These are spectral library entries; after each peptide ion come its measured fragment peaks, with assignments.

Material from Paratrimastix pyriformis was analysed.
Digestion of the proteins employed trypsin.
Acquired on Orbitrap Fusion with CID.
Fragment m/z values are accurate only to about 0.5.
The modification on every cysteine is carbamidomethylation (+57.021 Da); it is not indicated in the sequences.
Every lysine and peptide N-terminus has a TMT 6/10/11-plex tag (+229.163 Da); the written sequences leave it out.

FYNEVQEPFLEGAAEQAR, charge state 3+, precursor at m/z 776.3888
374.25 ... 4 (y3+)
376.34 ... 4
403.26 ... 7
441.84 ... 4
487.19 ... 7
503.33 ... 14 (y4+)
513.22 ... 3
544.16 ... 3
570.28 ... 7
574.21 ... 12 (y5+)
594.71 ... 17 (y11++)
615.45 ... 4
618.84 ... 3
624.69 ... 4
633.34 ... 3
645.34 ... 6 (y6+)
649.36 ... 4
659.31 ... 7
662.90 ... 4
691.42 ... 3
692.28 ... 10 (b9++)
702.34 ... 23 (y7+)
703.37 ... 6 (y7+ iso1)
704.85 ... 11
721.24 ... 4
724.10 ... 3
727.93 ... 4
732.48 ... 3
744.06 ... 3
744.81 ... 3
746.35 ... 4
747.42 ... 7
748.92 ... 13 (b10++)
755.01 ... 10
758.21 ... 4
759.20 ... 8
763.30 ... 3
764.17 ... 5
765.03 ... 100
765.92 ... 5
767.39 ... 7
783.19 ... 5
813.48 ... 9 (b11++ or y8-H2O+)
831.47 ... 13 (y8+)
841.93 ... 9 (b12++)
862.63 ... 4
877.43 ... 14 (b13++)
882.47 ... 15 (b5+)
886.43 ... 5
899.96 ... 4
905.62 ... 5
913.11 ... 14 (b14++)
926.37 ... 3
944.37 ... 5
954.95 ... 11
977.76 ... 5
1010.62 ... 9 (b6+)
1011.50 ... 11
1025.20 ... 4
1068.79 ... 3
1077.25 ... 15 (b17++)
1139.79 ... 35 (b7+)
1141.71 ... 3
1188.61 ... 7 (y11+)
Certainty: almost certain

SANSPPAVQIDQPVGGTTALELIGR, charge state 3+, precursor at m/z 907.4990
345.26 ... 12 (y3+)
357.17 ... 9
392.40 ... 10
458.28 ... 17 (y4+)
477.33 ... 35 (b8++)
485.27 ... 17 (b3-NH3+)
502.14 ... 14 (b3+)
541.53 ... 28
587.38 ... 21 (y5+)
589.21 ... 49 (b4+)
590.32 ... 9 (b4+ iso1)
598.05 ... 77 (b10++)
633.39 ... 23
642.54 ... 79 (y13++)
655.64 ... 11 (b11++)
700.38 ... 13 (y6+)
706.43 ... 11 (y14++)
710.39 ... 14 (b12-H2O++)
719.28 ... 20
719.91 ... 11
767.96 ... 16 (b13++)
771.41 ... 10 (y7+)
817.58 ... 23 (b14++)
837.00 ... 8 (b15-H2O++)
849.54 ... 11
854.77 ... 42
872.56 ... 13 (y8+)
875.03 ... 7
884.32 ... 8 (y17++)
885.05 ... 11
895.91 ... 33
953.64 ... 82 (b8+)
954.68 ... 28 (b8+ iso1)
973.54 ... 9 (y9+)
1002.29 ... 23 (b19-H2O++)
1030.66 ... 15 (y10+)
1031.60 ... 12 (y10+ iso1)
1067.19 ... 14
1068.01 ... 8
1070.55 ... 11 (y11-NH3+)
1081.58 ... 27 (b9+)
1082.57 ... 22 (b9+ iso1)
1087.59 ... 44 (y11+)
1088.62 ... 33 (y11+ iso1)
1123.63 ... 8
1132.54 ... 17 (b21++)
1186.85 ... 9 (y12+)
1188.88 ... 21 (b22++)
1189.59 ... 16
1194.83 ... 11 (b10+)
1236.47 ... 12 (b23-H2O++)
1245.11 ... 12 (b23++)
1245.90 ... 100
1265.72 ... 14
1266.97 ... 11
1273.98 ... 8 (b24++)
1283.85 ... 69 (y13+)
1284.83 ... 65 (y13+ iso1)
1285.82 ... 11
1309.81 ... 17 (b11+)
1411.99 ... 8 (y14+)
1437.86 ... 47 (b12+)
1438.83 ... 38 (b12+ iso1)
1526.93 ... 11 (y15+)
Certainty: almost certain

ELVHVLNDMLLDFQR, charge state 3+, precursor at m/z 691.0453
340.72 ... 5
354.70 ... 90 (b4++)
355.55 ... 10
359.29 ... 6 (b1+)
376.34 ... 6
390.30 ... 6
404.36 ... 53 (b5++)
447.03 ... 12
450.16 ... 25 (y3+)
460.87 ... 27 (b6++)
472.23 ... 11 (b2+)
473.32 ... 4 (b2+ iso1)
517.98 ... 26 (b7++)
554.31 ... 4
565.09 ... 27 (y4+)
566.39 ... 8 (b8-H2O++)
568.55 ... 8
570.20 ... 5
571.36 ... 50 (b3+)
572.27 ... 5 (b3+ iso1)
575.31 ... 100 (b8++)
576.10 ... 18
602.96 ... 6
605.97 ... 5
626.60 ... 12
627.29 ... 5
632.41 ... 11
633.84 ... 5
639.54 ... 4
640.89 ... 44 (b9++)
655.19 ... 4
657.12 ... 4
666.36 ... 6
670.81 ... 4
673.16 ... 16
674.86 ... 9
676.36 ... 5
678.31 ... 46 (y5+)
679.32 ... 17 (y5+ iso1)
680.40 ... 5
682.24 ... 10 (y11++)
697.66 ... 14 (b10++)
708.36 ... 22 (b4+)
709.31 ... 6 (b4+ iso1)
745.31 ... 7
751.12 ... 4
753.82 ... 14 (b11++)
777.02 ... 4
791.36 ... 29 (y6+)
802.69 ... 6
807.40 ... 7 (b5+)
811.53 ... 32 (b12++)
818.19 ... 4
891.04 ... 4
922.48 ... 19 (y7+)
923.35 ... 7 (y7+ iso1)
948.93 ... 5 (b14++)
1037.45 ... 17 (y8+)
1038.19 ... 4
1151.63 ... 36 (y9+)
1152.60 ... 6 (y9+ iso1)
1247.64 ... 6
1264.80 ... 32
1265.60 ... 6
Certainty: almost certain